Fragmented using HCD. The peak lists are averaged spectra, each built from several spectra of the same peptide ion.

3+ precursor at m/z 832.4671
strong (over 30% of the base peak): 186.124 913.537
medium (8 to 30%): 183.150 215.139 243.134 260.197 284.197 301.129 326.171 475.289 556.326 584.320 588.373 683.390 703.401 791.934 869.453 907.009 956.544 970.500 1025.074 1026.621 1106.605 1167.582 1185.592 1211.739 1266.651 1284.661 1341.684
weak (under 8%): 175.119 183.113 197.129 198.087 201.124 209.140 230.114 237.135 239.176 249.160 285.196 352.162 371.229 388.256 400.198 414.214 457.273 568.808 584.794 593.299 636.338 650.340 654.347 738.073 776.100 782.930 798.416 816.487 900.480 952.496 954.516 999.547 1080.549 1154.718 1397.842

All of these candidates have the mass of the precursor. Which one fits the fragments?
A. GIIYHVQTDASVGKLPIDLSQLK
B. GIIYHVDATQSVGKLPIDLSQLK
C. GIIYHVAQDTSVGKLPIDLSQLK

Best fit: B

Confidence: 0.99
Labelled peaks: 260.197 is y2; 388.256 is y3; 475.289 is y4; 588.373 is y5; 703.401 is y6; 816.487 is y7; 913.537 is y8; 457.273 is y8++; 1026.621 is y9; 1154.718 is y10; 1211.739 is y11; 1397.842 is y13; 907.009 is y17++; 956.544 is y18++; 1025.074 is y19++; 1106.605 is y20++; 738.073 is y20+++; 284.197 is b3; 584.320 is b5; 683.390 is b6; 798.416 is b7; 869.453 is b8; 970.500 is b9; 1185.592 is b11; 593.299 is b11++; 1284.661 is b12; 1341.684 is b13; 791.934 is b15++; 954.516 is b18++; 371.229 is y3-NH3; 952.496 is b9-H2O; 1080.549 is b10-H2O; 1167.582 is b11-H2O; 1266.651 is b12-H2O; 782.930 is b15-H2O++; 556.326 is a5; 183.113 is internal LS-H2O; 186.124 is internal GK; 201.124 is internal LS; 209.140 is internal HV-CO; 230.114 is internal TQ; 237.135 is internal HV; 285.196 is internal VGK; 301.129 is internal YH; 326.171 is internal PID; 352.162 is internal HVD; 400.198 is internal YHV; 414.214 is internal IYH; 654.347 is internal PIDLSQ